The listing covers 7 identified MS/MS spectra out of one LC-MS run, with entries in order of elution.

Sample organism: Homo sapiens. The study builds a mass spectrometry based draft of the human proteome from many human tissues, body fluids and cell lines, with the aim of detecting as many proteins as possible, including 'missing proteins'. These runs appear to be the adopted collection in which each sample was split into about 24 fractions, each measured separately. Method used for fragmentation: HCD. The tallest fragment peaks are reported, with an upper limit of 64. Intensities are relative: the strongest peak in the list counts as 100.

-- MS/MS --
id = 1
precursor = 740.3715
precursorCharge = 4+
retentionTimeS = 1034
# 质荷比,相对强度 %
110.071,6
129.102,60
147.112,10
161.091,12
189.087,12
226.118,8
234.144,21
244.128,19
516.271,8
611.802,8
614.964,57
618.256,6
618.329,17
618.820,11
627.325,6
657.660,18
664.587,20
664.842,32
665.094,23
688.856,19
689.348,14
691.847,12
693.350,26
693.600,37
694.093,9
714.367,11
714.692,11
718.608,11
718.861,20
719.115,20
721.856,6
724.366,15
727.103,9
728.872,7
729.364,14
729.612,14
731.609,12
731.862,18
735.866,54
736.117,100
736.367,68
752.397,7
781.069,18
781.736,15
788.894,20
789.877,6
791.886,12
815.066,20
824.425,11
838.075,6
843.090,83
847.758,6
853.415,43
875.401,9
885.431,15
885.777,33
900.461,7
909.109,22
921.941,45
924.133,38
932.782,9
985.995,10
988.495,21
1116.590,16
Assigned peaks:
mz,ion
147.11,y1
234.14,y2
516.27,y5
688.86,y13++
724.37,y14++
788.89,y15++
853.42,y16++
921.94,y17++
614.96,y17+++
986.00,y18++
657.66,y18+++
714.37,y20+++
781.07,y22+++
843.09,y24+++
885.78,y25+++
924.13,y26+++
693.35,y26++++
718.61,y27++++
189.09,b2
875.40,b9
988.50,b10
1116.59,b11
627.33,b12++
691.85,b13++
791.89,b15++
815.07,b23+++
885.43,b25+++
909.11,b26+++
129.10,y1-H2O
618.33,b12-H2O++
618.82,b12-NH3++
161.09,a2
735.87,p-H2O++++
736.12,p-NH3++++
226.12,int(APG)
244.13,int(DK)
110.07,Imm-H
693.60,y26++++ M+1
718.86,y27++++ M+1
719.12,y27++++ M+2
736.37,p-NH3++++ M+1
Plausible peptides:
* STDKGESLGIKHEEAPGHRPTTNPNASK 99%
Calculated monoisotopic mass: 2957.4591 Da | Bonds covered: 17 of 27 | Taxon: Homo sapiens

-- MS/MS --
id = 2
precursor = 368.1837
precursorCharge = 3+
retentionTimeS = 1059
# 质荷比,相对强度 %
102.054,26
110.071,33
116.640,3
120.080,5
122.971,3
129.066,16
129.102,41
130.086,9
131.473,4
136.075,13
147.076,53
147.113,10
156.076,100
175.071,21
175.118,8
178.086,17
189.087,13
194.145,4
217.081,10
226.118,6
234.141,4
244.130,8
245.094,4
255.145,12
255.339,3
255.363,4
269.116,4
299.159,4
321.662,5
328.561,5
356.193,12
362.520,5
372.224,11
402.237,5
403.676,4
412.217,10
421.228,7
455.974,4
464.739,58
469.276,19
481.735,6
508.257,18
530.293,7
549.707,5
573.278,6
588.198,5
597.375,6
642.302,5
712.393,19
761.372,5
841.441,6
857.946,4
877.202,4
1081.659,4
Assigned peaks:
mz,ion
156.08,y1
255.15,y2
356.19,y3
469.28,y4
597.38,y5
712.39,y6
841.44,y7
421.23,y7++
464.74,y8++
508.26,y9++
175.07,b2
412.22,y7-H2O++
147.08,a2
189.09,int(SE-CO)
217.08,int(SE)
244.13,int(DK)
102.05,Imm-E
110.07,Imm-H
Plausible peptides:
* SSSEDKITVH 99%
Calculated monoisotopic mass: 1101.5302 Da | Bonds covered: 9 of 9 | Taxon: Homo sapiens

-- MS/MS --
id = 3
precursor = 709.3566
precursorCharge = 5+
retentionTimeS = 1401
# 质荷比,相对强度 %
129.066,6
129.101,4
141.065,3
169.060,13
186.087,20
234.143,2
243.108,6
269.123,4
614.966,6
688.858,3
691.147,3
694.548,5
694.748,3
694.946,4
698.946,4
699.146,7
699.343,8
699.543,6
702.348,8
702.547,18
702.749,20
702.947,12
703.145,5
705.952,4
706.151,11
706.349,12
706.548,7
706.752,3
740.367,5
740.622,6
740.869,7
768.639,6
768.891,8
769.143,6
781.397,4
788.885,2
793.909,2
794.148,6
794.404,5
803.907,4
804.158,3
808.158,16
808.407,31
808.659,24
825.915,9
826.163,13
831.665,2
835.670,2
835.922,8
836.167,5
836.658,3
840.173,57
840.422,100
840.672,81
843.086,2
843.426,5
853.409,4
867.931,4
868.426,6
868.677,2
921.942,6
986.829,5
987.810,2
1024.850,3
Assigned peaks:
mz,ion
234.14,y2
688.86,y13++
788.89,y15++
853.41,y16++
921.94,y17++
614.97,y17+++
843.09,y24+++
986.83,y28+++
186.09,b2
243.11,b3
699.34,b21+++
129.10,y1-H2O
169.06,b2-NH3
705.95,p-NH3^5
706.15,p-NH3^5 M+1
706.35,p-NH3^5 M+2
706.55,p-NH3^5 M+3
843.43,y24+++ M+1
Plausible peptides:
* GQGAGTLSTDKGESLGIKHEEAPGHRPTTNPNASK 90%
Calculated monoisotopic mass: 3541.7509 Da | Bonds covered: 10 of 34 | Taxon: Homo sapiens

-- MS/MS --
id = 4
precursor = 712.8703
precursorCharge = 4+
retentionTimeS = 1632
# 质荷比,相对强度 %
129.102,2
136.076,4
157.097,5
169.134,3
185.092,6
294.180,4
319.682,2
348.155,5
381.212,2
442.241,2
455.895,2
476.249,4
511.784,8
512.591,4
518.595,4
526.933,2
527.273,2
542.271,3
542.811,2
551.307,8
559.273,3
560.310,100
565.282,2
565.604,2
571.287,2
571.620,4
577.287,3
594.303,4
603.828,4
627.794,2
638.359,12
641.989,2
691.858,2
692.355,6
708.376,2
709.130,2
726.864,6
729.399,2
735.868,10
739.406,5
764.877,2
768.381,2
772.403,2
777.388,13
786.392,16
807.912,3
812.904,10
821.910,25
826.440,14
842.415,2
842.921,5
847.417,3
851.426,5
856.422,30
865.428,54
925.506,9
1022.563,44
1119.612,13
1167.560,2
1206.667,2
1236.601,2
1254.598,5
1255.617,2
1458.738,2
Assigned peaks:
mz,ion
442.24,y4
638.36,y6
319.68,y6++
739.41,y7
826.44,y8
925.51,y9
1022.56,y10
511.78,y10++
1119.61,y11
560.31,y11++
603.83,y12++
185.09,b2
348.16,b3
476.25,b4
729.40,b6
692.36,b13++
735.87,b14++
786.39,b15++
821.91,b16++
865.43,b17++
577.29,b17+++
641.99,b19+++
129.10,y1-H2O
551.31,y11-H2O++
847.42,y18-NH3++
726.86,b14-H2O++
777.39,b15-H2O++
812.90,b16-H2O++
856.42,b17-H2O++
157.10,a2
708.38,p-H2O++++
294.18,int(PPV)
381.21,int(SPPV)
136.08,Imm-Y
Plausible peptides:
* SPYKPRPPQSSTGSTASPPVSTPVTGHK 99%
Calculated monoisotopic mass: 2847.4515 Da | Bonds covered: 15 of 27 | Taxon: Homo sapiens

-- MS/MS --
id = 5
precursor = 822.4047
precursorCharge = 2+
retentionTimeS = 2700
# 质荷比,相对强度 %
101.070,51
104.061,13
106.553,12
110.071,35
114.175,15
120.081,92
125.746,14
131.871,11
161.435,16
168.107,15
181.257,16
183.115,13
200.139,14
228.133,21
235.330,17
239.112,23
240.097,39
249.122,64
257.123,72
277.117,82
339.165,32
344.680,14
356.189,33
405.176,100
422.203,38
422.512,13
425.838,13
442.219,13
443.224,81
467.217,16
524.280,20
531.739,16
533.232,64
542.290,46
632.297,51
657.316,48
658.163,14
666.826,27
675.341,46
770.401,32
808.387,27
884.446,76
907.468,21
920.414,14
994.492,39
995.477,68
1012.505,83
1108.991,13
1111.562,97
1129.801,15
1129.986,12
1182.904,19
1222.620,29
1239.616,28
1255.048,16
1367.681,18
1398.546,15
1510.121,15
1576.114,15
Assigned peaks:
mz,ion
443.22,y4
542.29,y5
657.32,y6
770.40,y7
884.45,y8
1012.51,y9
1111.56,y10
1239.62,y11
1367.68,y12
277.12,b2
405.18,b3
533.23,b4
632.30,b5
524.28,y5-H2O
994.49,y9-H2O
995.48,y9-NH3
1222.62,y11-NH3
675.34,y12-H2O++
249.12,a2
200.14,int(QV-CO)
228.13,int(QV)
239.11,int(HT)
257.12,int(QQ)
356.19,int(QQV)
101.07,Imm-Q
110.07,Imm-H
120.08,Imm-F
Plausible peptides:
* FEQQVQNLDVHTSV 99%
Calculated monoisotopic mass: 1642.7951 Da | Bonds covered: 9 of 13 | Taxon: Homo sapiens

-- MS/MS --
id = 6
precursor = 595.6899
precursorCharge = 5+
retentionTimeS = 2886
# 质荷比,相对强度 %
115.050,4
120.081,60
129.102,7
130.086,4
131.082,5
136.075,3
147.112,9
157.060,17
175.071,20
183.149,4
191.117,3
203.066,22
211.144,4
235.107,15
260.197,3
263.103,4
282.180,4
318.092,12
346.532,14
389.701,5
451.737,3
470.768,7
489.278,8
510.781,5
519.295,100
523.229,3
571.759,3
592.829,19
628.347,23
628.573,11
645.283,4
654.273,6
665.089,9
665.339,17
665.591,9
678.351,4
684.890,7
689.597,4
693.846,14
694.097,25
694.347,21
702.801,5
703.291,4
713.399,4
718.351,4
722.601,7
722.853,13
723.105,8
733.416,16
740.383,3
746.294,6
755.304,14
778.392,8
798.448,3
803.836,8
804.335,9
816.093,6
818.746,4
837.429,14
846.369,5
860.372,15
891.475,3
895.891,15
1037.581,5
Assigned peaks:
mz,ion
147.11,y1
260.20,y2
713.40,y8
470.77,y10++
1037.58,y11
519.30,y11++
346.53,y11+++
592.83,y12++
628.35,y13++
684.89,y14++
733.42,y15++
489.28,y15+++
740.38,y21+++
837.43,y24+++
203.07,b2
318.09,b3
755.30,b13++
803.84,b14++
860.37,b15++
895.89,b16++
129.10,y1-H2O
130.09,y1-NH3
510.78,y11-NH3++
746.29,b13-H2O++
175.07,a2
115.05,int(GG)
183.15,int(PL-CO)
211.14,int(PL)
235.11,int(SF)
263.10,int(DF)
282.18,int(PLA)
120.08,Imm-F
804.34,b14++ M+1
Plausible peptides:
* SDDFGSFM(ox)RPHSEPLAFPARPGGAGNIK 90%
Calculated monoisotopic mass: 2973.4192 Da | Bonds covered: 13 of 27 | Taxon: Homo sapiens

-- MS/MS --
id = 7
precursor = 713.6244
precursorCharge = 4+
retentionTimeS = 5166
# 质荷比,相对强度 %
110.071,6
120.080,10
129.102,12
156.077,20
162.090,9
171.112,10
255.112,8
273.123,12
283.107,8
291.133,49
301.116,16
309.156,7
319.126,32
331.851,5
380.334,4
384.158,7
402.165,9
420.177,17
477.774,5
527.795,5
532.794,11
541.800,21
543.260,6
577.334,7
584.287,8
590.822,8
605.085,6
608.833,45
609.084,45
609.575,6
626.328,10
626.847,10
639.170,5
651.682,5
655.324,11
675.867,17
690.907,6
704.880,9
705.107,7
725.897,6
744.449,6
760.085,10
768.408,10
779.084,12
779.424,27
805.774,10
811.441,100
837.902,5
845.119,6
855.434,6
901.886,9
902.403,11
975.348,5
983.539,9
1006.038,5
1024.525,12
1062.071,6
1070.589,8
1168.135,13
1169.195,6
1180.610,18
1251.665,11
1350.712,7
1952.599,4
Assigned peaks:
mz,ion
156.08,y1
584.29,y4
655.32,y5
768.41,y6
1024.53,y9
1180.61,y11
590.82,y11++
1251.67,y12
626.33,y12++
1350.71,y13
675.87,y13++
1006.04,y19++
1168.14,y22++
779.08,y22+++
811.44,y23+++
608.83,y23++++
319.13,b2
420.18,b3
845.12,b24+++
301.12,b2-H2O
402.17,b3-H2O
291.13,a2
171.11,int(VA)
110.07,Imm-H
120.08,Imm-F
609.08,y23++++ M+1
779.42,y22+++ M+1
Plausible peptides:
* (ac)-EFTPPVQAAYQKVVAGVANALAHKYH 99%
Calculated monoisotopic mass: 2850.4817 Da | Bonds covered: 13 of 25 | Taxon: Homo sapiens